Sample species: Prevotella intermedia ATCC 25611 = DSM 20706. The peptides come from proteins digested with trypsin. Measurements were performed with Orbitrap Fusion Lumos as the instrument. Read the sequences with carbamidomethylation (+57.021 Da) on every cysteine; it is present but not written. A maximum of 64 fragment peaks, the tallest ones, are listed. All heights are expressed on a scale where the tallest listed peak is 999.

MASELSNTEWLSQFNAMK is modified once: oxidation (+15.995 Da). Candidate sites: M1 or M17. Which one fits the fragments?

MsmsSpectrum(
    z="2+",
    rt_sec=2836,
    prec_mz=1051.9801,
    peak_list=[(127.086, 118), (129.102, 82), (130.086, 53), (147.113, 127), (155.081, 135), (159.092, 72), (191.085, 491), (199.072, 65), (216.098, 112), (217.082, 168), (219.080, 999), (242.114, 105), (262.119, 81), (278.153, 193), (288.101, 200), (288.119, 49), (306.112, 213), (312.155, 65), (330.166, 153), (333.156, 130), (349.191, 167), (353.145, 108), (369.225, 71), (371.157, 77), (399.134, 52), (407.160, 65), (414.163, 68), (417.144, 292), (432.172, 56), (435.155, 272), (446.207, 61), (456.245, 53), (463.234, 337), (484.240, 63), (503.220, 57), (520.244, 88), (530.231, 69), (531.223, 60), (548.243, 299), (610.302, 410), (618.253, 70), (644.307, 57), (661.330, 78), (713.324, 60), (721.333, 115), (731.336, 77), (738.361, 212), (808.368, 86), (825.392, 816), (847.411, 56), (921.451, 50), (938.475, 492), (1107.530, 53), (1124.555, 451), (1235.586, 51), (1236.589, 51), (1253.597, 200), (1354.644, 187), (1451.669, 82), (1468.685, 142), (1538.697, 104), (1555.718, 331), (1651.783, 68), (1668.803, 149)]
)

Modification at M1 explains b2+ at 219.080, y7+ at 825.392 and y8+ at 938.475; modification at M17 does not. Result: site M1, M[Oxidation]ASELSNTEWLSQFNAMK.

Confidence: high, 99%
What each peak is: 219.08 b2+, 825.39 y7+, 938.48 y8+, 191.09 a2+, 1124.56 y9+, 610.30 y5+, 463.23 y4+, 1555.72 y13+, 548.24 b5+, 417.14 b4-H2O+, 435.16 b4+, 306.11 b3+, 738.36 y6+, 1253.60 y10+, 288.10 b3-H2O+, 278.15 y2+, 1354.64 y11+, 217.08 internal-SE, 349.19 y3+, 330.17 internal-SEL, 1668.80 y14+, 1468.69 y12+, 155.08 b2-CH4SO+, 333.16 internal-FNA, 147.11 y1+, 721.33 y6-NH3+, 216.10 internal-NT, 242.11 b3-CH4SO+, 1538.70 y13-NH3+, 520.24 a5+, 808.37 y7-NH3+, 1451.67 y12-NH3+, 129.10 y1-H2O+, 262.12 internal-FN, 371.16 b4-CH4SO+, 159.09 immonium W, 530.23 b5-H2O+, 1651.78 y14-NH3+, 407.16 a4+, 199.07 internal-SE-H2O, 312.16 internal-SEL-H2O, 484.24 b5-CH4SO+, 446.21 y4-NH3+, 531.22 internal-NTEW, 432.17 internal-SNTE, 130.09 y1-NH3+, 1107.53 y9-NH3+, 1235.59 y10-H2O+, 1236.59 y10-H2O+ iso1, 921.45 y8-NH3+, 288.12 internal-ASE